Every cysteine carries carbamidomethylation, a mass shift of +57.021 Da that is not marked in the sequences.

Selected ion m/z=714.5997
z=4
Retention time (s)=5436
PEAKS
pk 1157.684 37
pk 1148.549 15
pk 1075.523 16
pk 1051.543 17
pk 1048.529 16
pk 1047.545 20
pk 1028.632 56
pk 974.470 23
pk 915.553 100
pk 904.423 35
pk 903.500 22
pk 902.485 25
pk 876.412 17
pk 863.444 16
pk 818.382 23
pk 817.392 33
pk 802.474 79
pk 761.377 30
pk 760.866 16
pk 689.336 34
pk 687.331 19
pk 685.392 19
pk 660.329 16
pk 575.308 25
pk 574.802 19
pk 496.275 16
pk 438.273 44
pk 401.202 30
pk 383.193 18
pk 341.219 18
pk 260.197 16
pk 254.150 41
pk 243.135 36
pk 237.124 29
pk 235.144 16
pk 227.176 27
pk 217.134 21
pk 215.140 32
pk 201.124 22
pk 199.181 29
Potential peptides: no confident match

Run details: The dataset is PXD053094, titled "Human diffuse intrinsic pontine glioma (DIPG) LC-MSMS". Sample source (organism): Homo sapiens. The study examines how H3.3K27M oncohistones drive CREB5/ID1 expression to sustain stem-like states in diffuse intrinsic pontine glioma cells, and how CREB5 cooperates with BRG1. Flag-tag immunoprecipitation coupled with mass spectrometry was used to identify interaction partners of a Flag-tagged bait, compared with an empty-vector control. Recorded for this sample: material: anti-Flag immunoprecipitate from whole-cell lysate; extract: Flag affinity pull-down, SDS-PAGE gel bands. Cleaved with trypsin. Data were collected with HCD fragmentation on Q Exactive HF.